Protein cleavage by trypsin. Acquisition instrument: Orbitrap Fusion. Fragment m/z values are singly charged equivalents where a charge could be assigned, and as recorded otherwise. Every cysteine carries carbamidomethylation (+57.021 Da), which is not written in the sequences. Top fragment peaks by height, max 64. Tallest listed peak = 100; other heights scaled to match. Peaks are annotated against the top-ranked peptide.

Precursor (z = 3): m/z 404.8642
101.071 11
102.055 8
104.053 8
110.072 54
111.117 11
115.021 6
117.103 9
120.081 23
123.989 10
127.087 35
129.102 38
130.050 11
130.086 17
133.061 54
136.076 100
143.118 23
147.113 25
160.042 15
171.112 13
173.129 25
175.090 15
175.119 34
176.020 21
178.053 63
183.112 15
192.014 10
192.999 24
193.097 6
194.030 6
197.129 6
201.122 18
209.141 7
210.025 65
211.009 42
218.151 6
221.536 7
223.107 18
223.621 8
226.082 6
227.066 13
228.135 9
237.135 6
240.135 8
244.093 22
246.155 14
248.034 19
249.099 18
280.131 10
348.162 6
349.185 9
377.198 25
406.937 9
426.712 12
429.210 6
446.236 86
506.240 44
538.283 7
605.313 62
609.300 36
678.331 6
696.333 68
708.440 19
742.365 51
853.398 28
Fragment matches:
605.31: y5
110.07: H immonium
742.37: y6
506.24: y4
175.12: y1
853.40: y7-NH3
377.20: y3
244.09: b2
246.16: y2
227.07: b2-NH3
426.71: y7-H2O 2+
101.07: Q immonium
102.06: E immonium
104.05: M immonium
226.08: b2-H2O
Top candidate: DQVQHVEMAR (prob. 99%)
Precursor mass error: -0.8 ppm
Share of listed intensity explained: 27%
Cleavages seen: 7 of 9
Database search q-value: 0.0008